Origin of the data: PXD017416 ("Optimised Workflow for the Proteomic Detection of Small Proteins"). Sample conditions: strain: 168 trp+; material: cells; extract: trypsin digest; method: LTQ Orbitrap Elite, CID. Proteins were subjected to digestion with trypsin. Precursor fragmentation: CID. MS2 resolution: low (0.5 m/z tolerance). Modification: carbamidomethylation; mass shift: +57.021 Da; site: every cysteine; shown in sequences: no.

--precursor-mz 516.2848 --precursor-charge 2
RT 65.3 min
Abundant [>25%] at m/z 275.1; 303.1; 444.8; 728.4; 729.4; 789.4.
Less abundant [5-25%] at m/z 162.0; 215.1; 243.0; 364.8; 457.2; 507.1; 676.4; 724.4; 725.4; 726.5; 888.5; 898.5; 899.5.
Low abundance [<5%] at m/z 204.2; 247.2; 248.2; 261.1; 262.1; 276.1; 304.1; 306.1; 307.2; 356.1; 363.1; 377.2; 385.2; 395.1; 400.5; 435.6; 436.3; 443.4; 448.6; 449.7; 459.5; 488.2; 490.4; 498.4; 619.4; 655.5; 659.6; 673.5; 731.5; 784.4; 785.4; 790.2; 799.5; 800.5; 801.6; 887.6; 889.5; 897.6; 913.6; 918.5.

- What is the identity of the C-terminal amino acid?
  K = lysine.

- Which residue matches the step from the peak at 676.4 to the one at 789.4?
  The peaks are 113.0 apart, matching leucine or isoleucine (L/I) with residue mass 113.1.

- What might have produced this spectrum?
  IELGEIETK (very high, 99%)

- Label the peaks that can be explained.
  * 215.1 = a2
* 243.0 = b2
* 248.2 = y2
* 356.1 = b3
* 377.2 = y3
* 490.4 = y4
* 507.1 = parent-H2O²⁺
* 676.4 = y6
* 784.4 = b7
* 789.4 = y7
* 918.5 = y8

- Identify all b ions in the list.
  b2, b3 and b7.